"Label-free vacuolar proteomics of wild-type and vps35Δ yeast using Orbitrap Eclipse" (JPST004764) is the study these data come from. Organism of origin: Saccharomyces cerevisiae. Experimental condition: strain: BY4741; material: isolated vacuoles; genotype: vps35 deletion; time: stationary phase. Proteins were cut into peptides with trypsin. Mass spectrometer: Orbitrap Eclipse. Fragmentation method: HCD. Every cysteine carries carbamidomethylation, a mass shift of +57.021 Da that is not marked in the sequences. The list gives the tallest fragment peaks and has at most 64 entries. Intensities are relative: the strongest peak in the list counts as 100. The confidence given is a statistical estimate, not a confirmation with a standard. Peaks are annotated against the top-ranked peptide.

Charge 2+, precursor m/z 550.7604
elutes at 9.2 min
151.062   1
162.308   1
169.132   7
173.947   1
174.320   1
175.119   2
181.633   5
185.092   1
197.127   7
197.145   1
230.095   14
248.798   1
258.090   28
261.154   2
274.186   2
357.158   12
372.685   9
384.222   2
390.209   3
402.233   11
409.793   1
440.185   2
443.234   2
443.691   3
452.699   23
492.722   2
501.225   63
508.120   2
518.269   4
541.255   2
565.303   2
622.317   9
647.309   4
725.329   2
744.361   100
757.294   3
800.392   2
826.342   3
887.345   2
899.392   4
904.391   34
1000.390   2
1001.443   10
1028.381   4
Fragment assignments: 175.12 is y1 | 390.21 is y3 | 518.27 is y4 | 647.31 is y5 | 744.36 is y6 | 372.69 is y6²⁺ | 904.39 is y7 | 452.70 is y7²⁺ | 1001.44 is y8 | 501.23 is y8²⁺ | 197.13 is b2 | 357.16 is b3 | 443.69 is y7-H2O²⁺ | 169.13 is a2 | 230.10 is int(PC-CO) | 258.09 is int(PC)
Top candidate: VPCPEQNTR
How sure: 99%
Modifications: only the fixed ones; Chemical formula: C44H73N15O16S; Theoretical neutral mass: 1099.5080 Da; Precursor error: -1.6 ppm; Protein's organism: Saccharomyces cerevisiae; Order not fixed by the main ion series: N7-T8